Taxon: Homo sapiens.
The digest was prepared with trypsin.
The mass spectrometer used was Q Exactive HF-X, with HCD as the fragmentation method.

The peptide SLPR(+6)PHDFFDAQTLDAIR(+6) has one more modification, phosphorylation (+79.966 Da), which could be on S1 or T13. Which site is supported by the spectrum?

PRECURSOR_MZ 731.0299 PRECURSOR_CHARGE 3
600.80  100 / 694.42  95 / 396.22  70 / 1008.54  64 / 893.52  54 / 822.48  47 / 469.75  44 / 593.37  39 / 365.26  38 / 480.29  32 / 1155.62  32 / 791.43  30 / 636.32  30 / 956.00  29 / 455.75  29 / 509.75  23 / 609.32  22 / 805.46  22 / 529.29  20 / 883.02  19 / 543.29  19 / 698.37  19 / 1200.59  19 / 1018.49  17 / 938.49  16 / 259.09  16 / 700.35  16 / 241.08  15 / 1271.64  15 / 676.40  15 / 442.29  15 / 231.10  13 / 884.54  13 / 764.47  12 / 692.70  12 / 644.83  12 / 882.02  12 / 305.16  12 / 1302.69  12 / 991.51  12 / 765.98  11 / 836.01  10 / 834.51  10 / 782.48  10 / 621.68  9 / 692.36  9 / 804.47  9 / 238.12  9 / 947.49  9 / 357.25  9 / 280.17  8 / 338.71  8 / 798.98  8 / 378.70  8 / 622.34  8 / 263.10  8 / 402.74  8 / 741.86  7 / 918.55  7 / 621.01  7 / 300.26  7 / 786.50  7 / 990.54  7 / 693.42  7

y7 at 822.48, y8 at 893.52 and y9 at 1008.54 will fit S1 but will not fit T13. Result: site S1, S(ph)LPR(+6)PHDFFDAQTLDAIR(+6).

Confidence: very high, 99%
Peaks accounted for:
  263.10 DF internal
  280.17 b3-98
  338.71 b6-98^2
  365.26 y3
  396.22 b7-98^2
  402.74 y7-18^2
  442.29 b4-98
  469.75 b8-98^2
  480.29 y4
  543.29 b9-98^2
  593.37 y5
  600.80 b10-98^2
  609.32 PR(+6)PHD internal
  636.32 b11-98^2
  676.40 b6-98
  694.42 y6
  698.37 prec-98^3
  700.35 b12-98^2
  791.43 b7-98
  804.47 y7-18
  805.46 y7-17
  822.48 y7
  893.52 y8
  938.49 b8-98
  947.49 y16-17^2
  956.00 y16^2
  990.54 y9-18
  991.51 y9-17
  1008.54 y9
  1155.62 y10
  1200.59 b10-98
  1271.64 b11-98